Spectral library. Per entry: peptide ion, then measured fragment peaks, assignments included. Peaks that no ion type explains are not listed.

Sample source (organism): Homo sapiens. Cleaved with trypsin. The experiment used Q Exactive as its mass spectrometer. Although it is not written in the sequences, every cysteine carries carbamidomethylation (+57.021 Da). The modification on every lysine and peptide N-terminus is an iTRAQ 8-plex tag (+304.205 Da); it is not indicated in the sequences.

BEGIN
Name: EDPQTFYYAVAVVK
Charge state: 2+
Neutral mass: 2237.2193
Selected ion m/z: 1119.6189
# Product m/z, Abundance %, ion
136.076, 27, imm(Y)
305.210, 10, cleaved tag
434.252, 28, b1
451.316, 30, y1
549.279, 100, b2
550.382, 11, y2
720.485, 6, y4
1022.501, 8, b6
1185.563, 8, b7
END
Confidence: high

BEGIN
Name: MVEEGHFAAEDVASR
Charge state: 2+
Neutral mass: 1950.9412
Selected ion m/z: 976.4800
# Product m/z, Abundance %, ion
110.072, 60, imm(H)
175.119, 49, y1
408.254, 24, a1
432.257, 84, y4
436.250, 100, b1
535.318, 31, b2
547.285, 21, y5
664.359, 22, b3
818.395, 28, y8
965.452, 21, y9
1159.554, 25, y11
1417.632, 26, y13
END
Confidence: high

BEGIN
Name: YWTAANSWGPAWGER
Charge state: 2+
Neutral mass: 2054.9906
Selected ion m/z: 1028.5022
# Product m/z, Abundance %, ion
136.076, 15, imm(Y)
159.092, 31, imm(W)
175.119, 39, y1
361.182, 16, y3
440.277, 46, a1
468.273, 100, b1
547.265, 12, y4
626.357, 21, a2
654.349, 16, b2
715.354, 15, y6
755.397, 13, b3
772.373, 26, y7
1045.483, 16, y9
1159.528, 15, y10
1230.569, 19, y11
1301.608, 20, y12
1402.656, 27, y13
1588.734, 30, y14
END
Confidence: high